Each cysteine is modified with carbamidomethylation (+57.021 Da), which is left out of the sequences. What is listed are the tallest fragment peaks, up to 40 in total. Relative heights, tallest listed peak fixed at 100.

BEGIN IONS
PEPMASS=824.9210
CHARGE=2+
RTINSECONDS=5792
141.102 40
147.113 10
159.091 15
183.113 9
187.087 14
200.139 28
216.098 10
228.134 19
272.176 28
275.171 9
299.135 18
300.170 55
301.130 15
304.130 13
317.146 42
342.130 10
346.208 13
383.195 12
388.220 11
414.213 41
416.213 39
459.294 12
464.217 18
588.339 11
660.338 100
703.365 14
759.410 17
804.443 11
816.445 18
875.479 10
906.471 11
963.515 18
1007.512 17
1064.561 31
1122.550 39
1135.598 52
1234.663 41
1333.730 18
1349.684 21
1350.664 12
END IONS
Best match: LWNIDTFVPVGEMK
Est. probability: 99%
Also possible: none found
Precursor mass error: -3.4 ppm | Intensity explained: 47% | Measured neutral mass: 1647.827 Da | Residues whose order the peaks leave open: L1-W2, D5-T6, P9-V10, G11-M13
Ion assignments:
147.113 y1
159.091 imm W
200.139 internal NI-CO
228.134 internal NI
272.176 a2
300.170 b2
301.130 internal WN
383.195 internal PVGE
414.213 b3
464.217 y4
660.338 y6
759.410 y7
906.471 y8
1122.550 y10
1349.684 y12
Another precursor seems to contribute: TSQVVATFLDELAQK [z=2] - y2 275.171, b3 317.146, y3 346.208, b4 416.213, y4 459.294, y5 588.339, y6 703.365, y7 816.445, y8 963.515, y9 1064.561, y10 1135.598, y11 1234.663, y12 1333.730

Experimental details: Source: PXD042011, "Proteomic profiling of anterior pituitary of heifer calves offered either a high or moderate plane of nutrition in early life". Derived from Bos taurus. Digested with trypsin. Fragmentation: HCD; instrument: Q Exactive HF.